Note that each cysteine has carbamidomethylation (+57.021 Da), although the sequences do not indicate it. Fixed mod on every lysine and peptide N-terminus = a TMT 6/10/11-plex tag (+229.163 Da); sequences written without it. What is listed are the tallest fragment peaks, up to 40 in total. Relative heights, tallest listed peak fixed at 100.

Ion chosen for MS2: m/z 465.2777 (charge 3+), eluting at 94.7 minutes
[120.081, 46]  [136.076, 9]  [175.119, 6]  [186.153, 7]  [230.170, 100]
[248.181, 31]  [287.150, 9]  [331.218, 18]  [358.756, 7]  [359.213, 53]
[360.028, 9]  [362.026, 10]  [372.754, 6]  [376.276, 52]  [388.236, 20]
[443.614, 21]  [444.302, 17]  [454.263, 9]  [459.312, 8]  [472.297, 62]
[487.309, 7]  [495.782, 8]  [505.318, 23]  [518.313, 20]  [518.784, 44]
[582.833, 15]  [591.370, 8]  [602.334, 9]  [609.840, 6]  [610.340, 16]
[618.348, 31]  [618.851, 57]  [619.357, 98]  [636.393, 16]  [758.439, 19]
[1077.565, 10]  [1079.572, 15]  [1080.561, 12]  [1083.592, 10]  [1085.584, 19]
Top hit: EIFRNEK, 99%
Monoisotopic mass: 1392.8131 Da
Mass error: -1.3 ppm
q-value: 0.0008
Taxon: Homo sapiens
Measured neutral mass: 1392.811 Da
Order not fixed by the main ion series: F3-R4
Fragment annotation:
376.276,y1
505.318,y2
518.313,y6²⁺
359.213,b1
472.297,b2
388.236,b4²⁺
487.309,y2-H2O
602.334,y3-NH3
758.439,b4-NH3
331.218,a1
444.302,a2
591.370,a3
120.081,imm. F
230.170,tag ion

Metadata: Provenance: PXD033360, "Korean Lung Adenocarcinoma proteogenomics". The sample comes from Homo sapiens. Recorded for this sample: material: lung tissue; clinical group: never-smoker lung adenocarcinoma without EGFR or ALK alteration; extract: tryptic peptides, high-pH reversed-phase fraction, global proteome; fraction: 5. Digest: trypsin. Peptides were fragmented with HCD and the spectra were recorded on Q Exactive.